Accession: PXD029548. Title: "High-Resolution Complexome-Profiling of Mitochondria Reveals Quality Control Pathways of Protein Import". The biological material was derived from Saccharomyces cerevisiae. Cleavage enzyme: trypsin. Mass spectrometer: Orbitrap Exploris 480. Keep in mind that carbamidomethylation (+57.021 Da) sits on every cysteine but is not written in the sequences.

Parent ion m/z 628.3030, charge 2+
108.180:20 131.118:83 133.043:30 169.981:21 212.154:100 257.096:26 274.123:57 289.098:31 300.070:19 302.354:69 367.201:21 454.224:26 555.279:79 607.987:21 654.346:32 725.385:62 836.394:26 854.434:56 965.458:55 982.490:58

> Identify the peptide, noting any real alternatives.
  ICQEAVTSGYK	very high

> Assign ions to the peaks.
* 367.201 = y3+
* 454.224 = y4+
* 555.279 = y5+
* 654.346 = y6+
* 725.385 = y7+
* 854.434 = y8+
* 982.490 = y9+
* 274.123 = b2+
* 965.458 = y9-NH3+
* 289.098 = internal CQ
* 133.043 = imm. C(cam)

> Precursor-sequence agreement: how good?
Using the theoretical m/z of 628.3030, one obtains an error of 0.0 ppm.

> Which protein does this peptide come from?
Conserved protein (SCY_3851, A7A1H3), residues 18 to 28.

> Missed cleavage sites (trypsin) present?
Missed cleavages: none.

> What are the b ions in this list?
b2.